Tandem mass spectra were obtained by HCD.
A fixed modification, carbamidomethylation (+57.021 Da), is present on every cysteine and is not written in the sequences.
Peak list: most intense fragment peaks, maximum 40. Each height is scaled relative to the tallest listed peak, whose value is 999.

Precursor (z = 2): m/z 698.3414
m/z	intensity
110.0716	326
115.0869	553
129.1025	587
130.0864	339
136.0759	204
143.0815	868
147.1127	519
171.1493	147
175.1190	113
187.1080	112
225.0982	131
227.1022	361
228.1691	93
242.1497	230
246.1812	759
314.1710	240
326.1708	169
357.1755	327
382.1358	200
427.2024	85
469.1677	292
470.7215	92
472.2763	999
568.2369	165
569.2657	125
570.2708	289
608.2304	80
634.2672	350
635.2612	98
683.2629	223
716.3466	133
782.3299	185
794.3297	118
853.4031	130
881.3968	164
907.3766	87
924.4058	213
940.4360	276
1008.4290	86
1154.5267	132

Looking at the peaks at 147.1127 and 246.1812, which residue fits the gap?
Peak-to-peak difference 99.0685; matches valine (V), residue mass 99.0684.

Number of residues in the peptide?
It contains 12 residues.

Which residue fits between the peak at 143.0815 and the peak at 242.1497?
That is a gap of 99.0682, so it matches valine (V) (residue mass 99.0684).

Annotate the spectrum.
110.0716 imm(H), 115.0869 a1, 129.1025 y1-H2O, 130.0864 y1-NH3, 143.0815 b1, 147.1127 y1, 187.1080 internal VS, 225.0982 internal SH, 227.1022 internal PE, 228.1691 y2-H2O, 242.1497 b2, 246.1812 y2, 314.1710 internal VDV, 326.1708 internal PEV, 357.1755 b3, 382.1358 internal HED, 427.2024 y7++, 469.1677 internal SHED, 470.7215 y8++, 472.2763 y4, 570.2708 y5-NH3, 716.3466 y6, 853.4031 y7, 924.4058 b8, 940.4360 y8, 1154.5267 y10

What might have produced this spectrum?
(carb)-VVDVSHEDPEVK (near certain)